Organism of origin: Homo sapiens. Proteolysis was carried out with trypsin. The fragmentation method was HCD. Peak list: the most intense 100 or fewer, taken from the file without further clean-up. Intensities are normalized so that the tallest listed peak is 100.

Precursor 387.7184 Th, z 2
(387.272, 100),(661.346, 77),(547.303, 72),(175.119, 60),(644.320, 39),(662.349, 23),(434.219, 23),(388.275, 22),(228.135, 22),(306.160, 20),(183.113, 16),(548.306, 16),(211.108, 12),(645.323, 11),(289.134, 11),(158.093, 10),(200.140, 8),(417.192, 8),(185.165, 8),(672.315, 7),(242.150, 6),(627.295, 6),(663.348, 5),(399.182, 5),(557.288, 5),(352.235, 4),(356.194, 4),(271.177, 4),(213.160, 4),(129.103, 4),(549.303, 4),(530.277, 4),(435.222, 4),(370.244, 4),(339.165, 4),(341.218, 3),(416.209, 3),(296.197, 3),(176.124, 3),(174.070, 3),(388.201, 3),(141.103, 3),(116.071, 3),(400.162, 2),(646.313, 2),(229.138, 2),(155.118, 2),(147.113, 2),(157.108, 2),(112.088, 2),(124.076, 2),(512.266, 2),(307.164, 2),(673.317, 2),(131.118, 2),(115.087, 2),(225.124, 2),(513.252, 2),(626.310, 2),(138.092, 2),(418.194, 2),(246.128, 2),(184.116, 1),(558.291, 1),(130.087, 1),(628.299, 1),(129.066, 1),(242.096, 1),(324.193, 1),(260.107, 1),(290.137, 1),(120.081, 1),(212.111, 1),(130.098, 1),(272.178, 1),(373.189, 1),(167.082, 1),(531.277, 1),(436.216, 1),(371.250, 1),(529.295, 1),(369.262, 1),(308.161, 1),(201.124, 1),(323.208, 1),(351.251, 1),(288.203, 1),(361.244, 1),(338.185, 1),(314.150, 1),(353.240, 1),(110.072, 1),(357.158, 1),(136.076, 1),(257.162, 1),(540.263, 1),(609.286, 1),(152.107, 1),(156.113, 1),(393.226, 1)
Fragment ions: 175.119 y_1 +R | 306.160 y_2 +M | 434.219 y_3 +Q | 547.303 y_4 +I | 661.346 y_5 +N | 228.135 b_2 +LN | 341.218 b_3 +I | 157.108 y_1-H2O | 158.093 y_1-NH3 | 289.134 y_2-NH3 | 416.209 y_3-H2O | 417.192 y_3-NH3 | 529.295 y_4-H2O | 530.277 y_4-NH3 | 644.320 y_5-NH3 | 211.108 b_2-NH3 | 323.208 b_3-H2O | 324.193 b_3-NH3 | 200.140 a_2 | 242.150 int(IQ) | 260.107 int(QM) | 356.194 int(NIQ) | 373.189 int(IQM) | 112.088 Imm-R-NH3 | 176.124 y_1 isotope | 212.111 b_2-NH3 isotope | 229.138 b_2 isotope | 290.137 y_2-NH3 isotope | 307.164 y_2 isotope | 418.194 y_3-NH3 isotope | 435.222 y_3 isotope | 531.277 y_4-NH3 isotope | 548.306 y_4 isotope | 645.323 y_5-NH3 isotope | 662.349 y_5 isotope | 663.348 y_5 2nd isotope
ID: LNIQMR
Assignment confidence: medium
Next best: INLQMR (very low)
The I/L forms fit the peaks equally well.